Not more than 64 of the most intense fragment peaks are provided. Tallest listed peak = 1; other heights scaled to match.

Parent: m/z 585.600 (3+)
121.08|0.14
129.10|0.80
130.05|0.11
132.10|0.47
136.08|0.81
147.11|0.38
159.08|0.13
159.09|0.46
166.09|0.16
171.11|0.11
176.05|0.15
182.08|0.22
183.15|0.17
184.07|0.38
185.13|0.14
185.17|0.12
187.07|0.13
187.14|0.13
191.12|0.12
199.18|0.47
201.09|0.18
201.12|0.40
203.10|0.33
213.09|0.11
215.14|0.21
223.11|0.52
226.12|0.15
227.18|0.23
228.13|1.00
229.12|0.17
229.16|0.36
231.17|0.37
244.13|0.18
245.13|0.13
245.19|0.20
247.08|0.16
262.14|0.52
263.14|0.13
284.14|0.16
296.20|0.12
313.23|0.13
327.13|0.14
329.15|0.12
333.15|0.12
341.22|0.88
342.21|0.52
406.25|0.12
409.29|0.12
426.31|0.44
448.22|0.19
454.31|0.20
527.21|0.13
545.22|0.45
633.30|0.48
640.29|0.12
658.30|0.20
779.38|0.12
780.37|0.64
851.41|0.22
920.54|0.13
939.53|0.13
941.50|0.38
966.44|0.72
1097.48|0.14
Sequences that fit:
1. AGSEAEIMDAFNAWDK, 0.99
Modified residues: none
Chemical formula: C76H111N19O27S
Cleavages seen: 9 of 15
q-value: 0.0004
Protein match: EF-hand domain-containing protein (NEMVEDRAFT_v1g247005, A7SRU9)
Protein positions: 75-90
Residues whose order the peaks leave open: A1-E6, N12-A13
Assigned peaks: y1-H2O 129.10; y1 147.11; W immonium 159.09; y2-H2O 244.13; y2 262.14; b4-H2O 327.13; AFN internal 333.15; y3 448.22; b6-H2O 527.21; b6 545.22; y5 633.30; b7-H2O 640.29; b7 658.30; y6 780.37; y7 851.41; y8 966.44; y9 1097.48

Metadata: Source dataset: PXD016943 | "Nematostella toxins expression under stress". Material from Nematostella vectensis was analysed. Recorded for this sample: material: whole polyps (3 females pooled); strain: North Carolina population; treatment: control (20 °C, normal conditions). The proteins had been digested by trypsin. Instrument: Q Exactive; fragmentation: HCD.